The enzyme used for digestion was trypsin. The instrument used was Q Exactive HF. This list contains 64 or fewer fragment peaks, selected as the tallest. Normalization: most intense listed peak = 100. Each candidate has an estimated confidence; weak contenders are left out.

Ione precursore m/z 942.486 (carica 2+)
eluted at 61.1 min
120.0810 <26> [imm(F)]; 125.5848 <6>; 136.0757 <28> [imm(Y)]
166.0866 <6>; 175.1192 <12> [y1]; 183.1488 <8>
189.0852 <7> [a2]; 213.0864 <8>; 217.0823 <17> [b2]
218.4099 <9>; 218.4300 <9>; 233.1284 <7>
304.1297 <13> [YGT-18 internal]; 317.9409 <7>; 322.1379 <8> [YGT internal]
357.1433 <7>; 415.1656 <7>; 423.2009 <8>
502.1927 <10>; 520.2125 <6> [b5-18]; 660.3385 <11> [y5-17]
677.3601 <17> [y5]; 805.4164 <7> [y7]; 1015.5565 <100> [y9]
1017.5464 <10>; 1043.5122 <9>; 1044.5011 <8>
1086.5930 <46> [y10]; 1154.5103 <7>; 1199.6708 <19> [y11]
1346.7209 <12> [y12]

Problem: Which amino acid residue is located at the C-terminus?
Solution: Arginine, written R.

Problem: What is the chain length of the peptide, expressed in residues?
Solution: It contains 17 residues.

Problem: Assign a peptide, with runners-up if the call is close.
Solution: SEYGTFLAPLGAPYIER - 0.90

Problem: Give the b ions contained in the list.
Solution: b2.

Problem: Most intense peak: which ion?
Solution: At m/z 1015.5565: y9, corresponding to the last 9 residues (PLGAPYIER), charge 1+.

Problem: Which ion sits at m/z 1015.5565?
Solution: mz=1015.5565; ion=y9; description=the last 9 residues (PLGAPYIER), charge 1+